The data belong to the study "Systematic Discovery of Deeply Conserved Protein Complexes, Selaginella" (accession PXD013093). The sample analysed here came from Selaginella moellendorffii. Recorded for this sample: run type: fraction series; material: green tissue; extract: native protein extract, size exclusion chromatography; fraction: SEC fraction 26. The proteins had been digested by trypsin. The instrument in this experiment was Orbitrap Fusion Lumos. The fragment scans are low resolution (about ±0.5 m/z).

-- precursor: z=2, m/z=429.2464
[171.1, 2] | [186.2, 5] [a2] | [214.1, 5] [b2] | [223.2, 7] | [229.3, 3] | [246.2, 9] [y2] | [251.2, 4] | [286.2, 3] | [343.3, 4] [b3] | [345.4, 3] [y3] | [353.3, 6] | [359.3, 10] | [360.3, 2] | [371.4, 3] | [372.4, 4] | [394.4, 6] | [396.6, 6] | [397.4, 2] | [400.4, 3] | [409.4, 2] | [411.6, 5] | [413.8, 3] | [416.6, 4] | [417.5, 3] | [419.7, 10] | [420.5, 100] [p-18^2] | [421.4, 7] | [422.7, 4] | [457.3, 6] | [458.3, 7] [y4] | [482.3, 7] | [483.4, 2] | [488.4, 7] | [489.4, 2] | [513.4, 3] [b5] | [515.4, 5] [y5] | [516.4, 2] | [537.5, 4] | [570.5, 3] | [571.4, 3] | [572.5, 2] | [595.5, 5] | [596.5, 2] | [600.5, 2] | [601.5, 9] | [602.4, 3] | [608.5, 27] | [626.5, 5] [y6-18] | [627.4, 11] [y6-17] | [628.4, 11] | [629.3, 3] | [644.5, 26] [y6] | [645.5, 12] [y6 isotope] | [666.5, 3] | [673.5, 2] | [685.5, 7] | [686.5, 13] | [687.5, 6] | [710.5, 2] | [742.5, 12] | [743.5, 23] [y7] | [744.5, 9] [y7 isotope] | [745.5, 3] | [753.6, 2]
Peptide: NVEGIVAR
Confidence: very high
Chemical formula: C36H64N12O12 | Calculated monoisotopic mass: 856.4767 Da | Precursor mass error: +1.8 ppm | Matched intensity: 48% | Bond coverage: 6 of 7 | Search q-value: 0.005 | Neutral mass: 856.478 Da